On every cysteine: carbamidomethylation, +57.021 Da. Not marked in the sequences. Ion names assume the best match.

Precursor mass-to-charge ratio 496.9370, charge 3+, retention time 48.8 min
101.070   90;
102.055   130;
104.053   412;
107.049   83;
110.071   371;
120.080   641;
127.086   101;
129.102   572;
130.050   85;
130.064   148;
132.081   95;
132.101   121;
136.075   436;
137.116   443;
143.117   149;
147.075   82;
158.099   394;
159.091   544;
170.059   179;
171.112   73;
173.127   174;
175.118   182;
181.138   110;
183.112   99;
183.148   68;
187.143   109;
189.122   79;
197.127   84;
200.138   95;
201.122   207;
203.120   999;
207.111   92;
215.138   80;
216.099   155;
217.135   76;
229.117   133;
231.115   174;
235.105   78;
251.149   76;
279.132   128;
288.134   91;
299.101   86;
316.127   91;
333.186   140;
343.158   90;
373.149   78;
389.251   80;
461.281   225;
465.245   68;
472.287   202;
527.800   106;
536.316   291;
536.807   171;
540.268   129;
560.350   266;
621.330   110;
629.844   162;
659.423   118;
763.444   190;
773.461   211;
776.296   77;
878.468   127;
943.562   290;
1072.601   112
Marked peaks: {"175.118": "y1+", "333.186": "y3+", "461.281": "y4+", "560.350": "y5+", "659.423": "y6+", "773.461": "y7+", "943.562": "y9+", "472.287": "y9++", "1072.601": "y10+", "536.807": "y10++", "629.844": "y11++", "231.115": "b2+", "527.800": "y10-H2O++", "621.330": "y11-NH3++", "203.120": "a2+", "373.149": "internal WEG", "102.055": "immonium E", "104.053": "immonium M", "159.091": "immonium W"}
Peptide: MVWEGLNVVKTGR (near certain)
PTMs: none
Theoretical neutral mass: 1487.7919 Da
Mass error: -1.8 ppm
Explained intensity: 39%
Backbone bonds with an ion: 9 of 12
Neutral mass: 1487.789 Da

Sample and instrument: Origin (species): Homo sapiens. The sample: material: cell lysate; method: SILAC, Q Exactive; silac pair: MCF-10A vs MCF-7. Method used for fragmentation: HCD.